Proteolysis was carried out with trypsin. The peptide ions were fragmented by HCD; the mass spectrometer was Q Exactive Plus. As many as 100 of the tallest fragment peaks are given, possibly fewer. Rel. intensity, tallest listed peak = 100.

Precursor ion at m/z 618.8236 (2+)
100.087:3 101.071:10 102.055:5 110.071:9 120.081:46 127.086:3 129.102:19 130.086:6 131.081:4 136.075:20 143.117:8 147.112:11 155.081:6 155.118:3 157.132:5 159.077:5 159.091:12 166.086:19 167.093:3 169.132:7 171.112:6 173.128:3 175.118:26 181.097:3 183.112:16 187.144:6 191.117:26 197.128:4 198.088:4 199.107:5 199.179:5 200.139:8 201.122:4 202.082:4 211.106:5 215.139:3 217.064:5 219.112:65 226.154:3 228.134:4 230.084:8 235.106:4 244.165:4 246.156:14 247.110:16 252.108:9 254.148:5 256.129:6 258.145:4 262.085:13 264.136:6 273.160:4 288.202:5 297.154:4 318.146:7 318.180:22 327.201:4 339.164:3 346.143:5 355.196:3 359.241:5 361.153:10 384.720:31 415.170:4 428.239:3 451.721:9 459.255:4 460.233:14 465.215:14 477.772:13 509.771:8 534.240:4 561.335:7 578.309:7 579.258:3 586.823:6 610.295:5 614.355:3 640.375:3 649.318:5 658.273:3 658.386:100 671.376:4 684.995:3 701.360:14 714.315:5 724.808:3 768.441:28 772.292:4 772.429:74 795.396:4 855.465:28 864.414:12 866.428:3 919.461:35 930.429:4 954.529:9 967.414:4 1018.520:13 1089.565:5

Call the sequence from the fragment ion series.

The neutral mass is 1235.633 Da for the 2+ precursor at m/z 618.8236.

For the y series, read from the C-terminus and start from water plus a proton (19.018):
y1 175.118: +156.100 = R
y2 246.156: +71.038 = A
y3 359.241: +113.085 = L/I
y5 561.335: +202.094 = a gap (could be A + M, or T + T, in either order)
y6 658.386: +97.051 = P
y7 772.429: +114.043 = N
y8 919.461: +147.032 = M(+15.99)
y10 1089.565: +170.104 = a gap (could be A + V, or G + L/I, in either order)
What is left from the last y ion to MH+: 147.07 = F

b fragments, read from the N-terminus, starting with one proton (1.007):
b2 219.112: +218.105 = a gap (could be A + F, in either order)
b3 318.180: +99.068 = V
b4 465.215: +147.035 = M(+15.99)
b5 579.258: +114.043 = N

Between the cleavages of b 219.112 and y 1089.565, by the precursor mass: 71.03 = A

Together the steps give FAVM(+15.99)NP<202.094>LAR, with each open stretch written as its mass. L = Leu or Ile.

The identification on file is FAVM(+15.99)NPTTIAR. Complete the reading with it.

TT weighs 202.095, for the gap of 202.094.
The peptide's calculated mass is 1235.633 Da.

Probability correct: 0.99
Explained peaks: imm. F 120.081 | internal AV-CO 143.117 | internal AV 171.112 | y1 175.118 | internal PT-H2O 181.097 | internal TI-CO 187.144 | a2 191.117 | internal TI-H2O 197.128 | internal PT 199.107 | internal TI 215.139 | b2 219.112 | y2 246.156 | internal VM(+15.99) 247.110 | internal M(+15.99)N 262.085 | internal AVM(+15.99) 318.146 | b3 318.180 | y3 359.241 | internal VM(+15.99)N 361.153 | y8-CH4SO++ 428.239 | y8-NH3++ 451.721 | y8++ 460.233 | b4 465.215 | y9-CH4SO++ 477.772 | y9++ 509.771 | y5 561.335 | b5 579.258 | precursor-CH4SO++ 586.823 | y6-H2O 640.375 | y6 658.386 | y7 772.429 | y8-CH4SO 855.465 | y8 919.461 | y9-CH4SO 954.529 | y10 1089.565